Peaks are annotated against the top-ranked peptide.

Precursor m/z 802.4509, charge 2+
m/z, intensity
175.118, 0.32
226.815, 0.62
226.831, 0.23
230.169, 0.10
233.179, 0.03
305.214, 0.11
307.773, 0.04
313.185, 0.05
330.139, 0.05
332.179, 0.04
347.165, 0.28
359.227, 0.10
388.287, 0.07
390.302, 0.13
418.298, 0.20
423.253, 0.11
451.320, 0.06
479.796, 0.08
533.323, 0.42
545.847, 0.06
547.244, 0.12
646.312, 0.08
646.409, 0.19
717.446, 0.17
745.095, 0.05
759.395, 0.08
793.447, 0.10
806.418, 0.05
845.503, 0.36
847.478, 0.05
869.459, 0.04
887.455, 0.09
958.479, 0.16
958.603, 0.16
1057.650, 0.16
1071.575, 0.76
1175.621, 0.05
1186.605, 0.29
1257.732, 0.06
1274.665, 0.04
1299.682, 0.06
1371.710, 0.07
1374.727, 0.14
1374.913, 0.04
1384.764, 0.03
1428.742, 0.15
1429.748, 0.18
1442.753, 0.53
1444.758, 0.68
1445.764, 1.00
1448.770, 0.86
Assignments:
* 175.118 = y1 +R
* 347.165 = y3 +GD
* 547.244 = y5 +AE
* 646.312 = y6 +V
* 759.395 = y7 +L
* 887.455 = y8 +Q
* 958.479 = y9 +A
* 1071.575 = y10 +L
* 1186.605 = y11 +D
* 418.298 = b1 +(+304.21)-L
* 533.323 = b2 +D
* 646.409 = b3 +L
* 717.446 = b4 +A
* 845.503 = b5 +Q
* 1057.650 = b7 +LV
* 1257.732 = b9 +AE
* 330.139 = y3-NH3
* 390.302 = a1
* 793.447 = parent-H2O 2+
* 313.185 = internal LAQ
* 305.214 = tag ion
Possible sequences: {"(+304.21)-LDLAQLVAEGDR": "very high, 99%"}
Mods: a TMTpro tag on the N-terminus
Molecular formula: C63[13C]7H119N17[15N]2O23
Mass error: -1.8 ppm
Share of listed intensity explained: 42%
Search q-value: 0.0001
Precursor neutral mass: 1602.887 Da
Order taken from the database: A8-E9, G10-D11

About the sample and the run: Enzymatic digestion was performed using trypsin. Instrument = Orbitrap Fusion Lumos.